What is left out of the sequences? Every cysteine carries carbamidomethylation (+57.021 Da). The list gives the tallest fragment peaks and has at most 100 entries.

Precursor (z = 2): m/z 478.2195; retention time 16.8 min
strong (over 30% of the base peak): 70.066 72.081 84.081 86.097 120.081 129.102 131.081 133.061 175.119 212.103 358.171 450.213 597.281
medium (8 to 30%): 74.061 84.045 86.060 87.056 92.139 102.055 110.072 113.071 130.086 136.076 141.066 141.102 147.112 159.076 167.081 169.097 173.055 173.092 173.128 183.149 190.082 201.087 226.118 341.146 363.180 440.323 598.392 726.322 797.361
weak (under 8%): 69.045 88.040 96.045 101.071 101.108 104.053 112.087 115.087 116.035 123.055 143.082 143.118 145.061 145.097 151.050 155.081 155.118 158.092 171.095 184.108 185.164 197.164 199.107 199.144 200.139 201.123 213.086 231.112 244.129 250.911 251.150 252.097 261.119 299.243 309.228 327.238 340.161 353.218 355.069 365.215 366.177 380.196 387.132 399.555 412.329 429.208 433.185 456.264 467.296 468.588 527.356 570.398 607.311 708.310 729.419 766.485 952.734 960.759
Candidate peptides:
1. GTAEFSGMR (0.99)
PTMs: none
Elemental formula: C39H62N12O14S
Theoretical neutral mass: 954.4229 Da
Precursor error: +1.6 ppm
Intensity explained: 32%
Backbone bonds with an ion: 6 of 8
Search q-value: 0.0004
Protein: Dihydroorotate dehydrogenase B (NAD(+)), electron transfer subunit (pyrK, C7G706)
Residues: 81-89
Order taken from the database: G1-T2, G7-M8
Annotated peaks:
74.061 → Imm-T
84.045 → Imm-E-H2O
102.055 → Imm-E
104.053 → Imm-M
112.087 → Imm-R-NH3
120.081 → Imm-F
131.081 → a2
141.066 → b2-H2O
158.092 → y1-NH3
159.076 → b2
175.119 → y1
212.103 → b3-H2O
341.146 → b4-H2O
363.180 → y3
433.185 → y4-NH3
450.213 → y4
597.281 → y5
708.310 → y6-H2O
726.322 → y6
797.361 → y7

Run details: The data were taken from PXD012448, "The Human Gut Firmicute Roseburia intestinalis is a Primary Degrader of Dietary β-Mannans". Sample species: Roseburia intestinalis L1-82. Mid-exponential cultures; bead-beating lysis, TCA precipitation, SDS-PAGE cut into five slices, in-gel tryptic digestion, C18 ZipTip desalting; nanoLC-MS/MS on Q Exactive; MaxQuant label-free quantification. Recorded for this sample: strain: L1-82; genome: PRJNA30005; medium: YCFA with 0.5% glucose; time: mid-exponential phase. The protein sample was treated with trypsin for digestion. The measurements used Q Exactive as the mass spectrometer and HCD for fragmentation.